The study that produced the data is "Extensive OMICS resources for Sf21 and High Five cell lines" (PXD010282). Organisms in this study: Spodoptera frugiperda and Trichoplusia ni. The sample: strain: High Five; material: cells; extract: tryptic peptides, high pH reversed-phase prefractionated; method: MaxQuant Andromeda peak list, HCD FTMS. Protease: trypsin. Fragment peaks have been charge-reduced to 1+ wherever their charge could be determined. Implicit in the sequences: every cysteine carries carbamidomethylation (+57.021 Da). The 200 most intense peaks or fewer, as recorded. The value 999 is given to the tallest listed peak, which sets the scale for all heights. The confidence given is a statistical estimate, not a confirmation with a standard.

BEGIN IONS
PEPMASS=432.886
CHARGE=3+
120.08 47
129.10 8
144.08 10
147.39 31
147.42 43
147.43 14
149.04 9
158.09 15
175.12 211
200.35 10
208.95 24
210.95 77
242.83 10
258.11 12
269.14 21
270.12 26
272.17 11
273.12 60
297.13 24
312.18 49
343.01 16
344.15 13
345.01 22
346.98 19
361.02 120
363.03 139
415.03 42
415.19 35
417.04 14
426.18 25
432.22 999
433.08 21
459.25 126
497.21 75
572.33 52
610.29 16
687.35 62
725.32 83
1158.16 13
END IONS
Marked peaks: 120.08 = immonium F, 158.09 = y1-NH3, 175.12 = y1, 297.13 = b2-H2O, 312.18 = y2, 426.18 = b3, 459.25 = y3, 497.21 = b4, 572.33 = y4, 610.29 = b5, 687.35 = y5, 725.32 = b6
Likeliest peptide: QWE[-18.0106]ALDIFHR
Reliability: favoured
Other candidates: QWEALD[-18.0106]IFHR (outside chance)
Neutral mass: 1295.636 Da